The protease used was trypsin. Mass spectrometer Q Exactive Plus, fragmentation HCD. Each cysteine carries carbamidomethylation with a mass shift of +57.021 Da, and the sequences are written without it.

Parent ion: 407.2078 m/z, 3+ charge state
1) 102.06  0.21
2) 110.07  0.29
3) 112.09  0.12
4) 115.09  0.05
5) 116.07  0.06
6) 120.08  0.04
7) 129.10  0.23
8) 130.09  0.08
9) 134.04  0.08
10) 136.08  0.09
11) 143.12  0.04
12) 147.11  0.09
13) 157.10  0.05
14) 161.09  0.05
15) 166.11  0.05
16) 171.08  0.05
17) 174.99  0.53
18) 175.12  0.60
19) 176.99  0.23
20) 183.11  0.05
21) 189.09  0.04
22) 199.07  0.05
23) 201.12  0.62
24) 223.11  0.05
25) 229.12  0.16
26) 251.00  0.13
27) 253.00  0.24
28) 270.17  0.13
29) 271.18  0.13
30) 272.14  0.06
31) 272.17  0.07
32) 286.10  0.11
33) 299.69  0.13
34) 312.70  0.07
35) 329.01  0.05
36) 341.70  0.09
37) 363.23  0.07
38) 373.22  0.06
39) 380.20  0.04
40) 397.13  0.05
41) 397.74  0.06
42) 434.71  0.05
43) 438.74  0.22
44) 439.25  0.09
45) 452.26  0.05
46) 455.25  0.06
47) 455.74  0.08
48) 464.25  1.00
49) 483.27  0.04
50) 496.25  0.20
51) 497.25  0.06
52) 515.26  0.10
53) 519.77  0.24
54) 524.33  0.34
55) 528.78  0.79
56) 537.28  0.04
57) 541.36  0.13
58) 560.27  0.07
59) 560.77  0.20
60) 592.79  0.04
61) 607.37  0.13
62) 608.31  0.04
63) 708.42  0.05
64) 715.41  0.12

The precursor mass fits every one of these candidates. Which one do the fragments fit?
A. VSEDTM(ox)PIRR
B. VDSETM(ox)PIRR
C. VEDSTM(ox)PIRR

C, that is, VEDSTM(ox)PIRR.

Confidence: almost certain, 99%
Fragment matches: imm. E at 102.06, imm. R-NH3 at 112.09, y2++ at 166.11, y1+ at 175.12, a2+ at 201.12, b2+ at 229.12, y4++ at 271.18, y7++ at 438.74, y8-CH4SO++ at 464.25, y8++ at 496.25, y4-NH3+ at 524.33, y9-CH4SO++ at 528.78, y4+ at 541.36, y9++ at 560.77